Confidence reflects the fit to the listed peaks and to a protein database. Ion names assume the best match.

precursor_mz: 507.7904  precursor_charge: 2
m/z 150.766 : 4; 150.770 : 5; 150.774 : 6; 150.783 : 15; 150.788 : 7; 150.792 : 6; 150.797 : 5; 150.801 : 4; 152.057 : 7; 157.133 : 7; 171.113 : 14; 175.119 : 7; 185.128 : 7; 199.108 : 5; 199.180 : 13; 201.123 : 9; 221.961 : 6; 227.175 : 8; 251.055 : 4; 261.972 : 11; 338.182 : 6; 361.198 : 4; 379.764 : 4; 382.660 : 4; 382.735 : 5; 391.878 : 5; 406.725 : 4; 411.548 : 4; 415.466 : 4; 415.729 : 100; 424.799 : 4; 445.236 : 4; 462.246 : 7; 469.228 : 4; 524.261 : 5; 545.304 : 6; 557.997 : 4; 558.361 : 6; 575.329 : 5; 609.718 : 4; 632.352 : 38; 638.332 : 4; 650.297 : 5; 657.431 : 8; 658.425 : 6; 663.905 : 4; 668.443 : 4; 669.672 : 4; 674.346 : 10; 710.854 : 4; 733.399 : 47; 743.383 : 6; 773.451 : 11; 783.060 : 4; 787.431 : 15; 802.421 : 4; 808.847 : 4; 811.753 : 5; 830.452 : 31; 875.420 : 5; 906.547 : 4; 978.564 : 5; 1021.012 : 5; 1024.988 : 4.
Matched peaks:
- y1 +R, 175.119
- y2 +W, 361.198
- y3 +T, 462.246
- y4 +L, 575.329
- y5 +G, 632.352
- y6 +T, 733.399
- y7 +P, 830.452
- y7++, 415.729
- b2 +LA, 185.128
- y7-H2O++, 406.725
- a2, 157.133
- internal GL, 171.113
- internal PT, 199.108
ID: LAPTGLTWR [0.99]
Modifications: none; Chemical formula: C47H75N13O12; Theoretical neutral mass: 1013.5658 Da; Mass error: +0.4 ppm; Bonds covered: 7 of 8; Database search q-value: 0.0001; Protein's organism: Chlamydomonas reinhardtii

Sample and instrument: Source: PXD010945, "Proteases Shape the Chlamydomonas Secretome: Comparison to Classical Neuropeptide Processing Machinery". Sampled organism(s): Chlamydomonas reinhardtii. Sample details: material: soluble secretome of mating gametes; extract: SDS-PAGE gel slice, tryptic digest. Digestion was done with trypsin. Instrument of acquisition: Orbitrap Fusion.